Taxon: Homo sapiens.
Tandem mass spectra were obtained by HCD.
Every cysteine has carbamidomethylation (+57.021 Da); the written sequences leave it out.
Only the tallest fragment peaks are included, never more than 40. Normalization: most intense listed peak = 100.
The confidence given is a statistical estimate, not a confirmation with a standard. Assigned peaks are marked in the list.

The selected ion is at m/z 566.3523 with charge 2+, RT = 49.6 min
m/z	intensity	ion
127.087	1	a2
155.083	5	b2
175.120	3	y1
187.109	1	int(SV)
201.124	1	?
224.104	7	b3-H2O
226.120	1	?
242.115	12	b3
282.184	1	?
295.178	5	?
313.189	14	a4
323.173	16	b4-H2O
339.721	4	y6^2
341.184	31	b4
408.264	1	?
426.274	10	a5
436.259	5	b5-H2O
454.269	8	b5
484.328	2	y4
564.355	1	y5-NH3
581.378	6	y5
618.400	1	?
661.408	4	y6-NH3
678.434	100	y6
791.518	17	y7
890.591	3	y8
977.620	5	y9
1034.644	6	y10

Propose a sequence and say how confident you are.
* PGSVIPPPLVR (very high)

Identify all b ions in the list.
b2, b3, b4 and b5.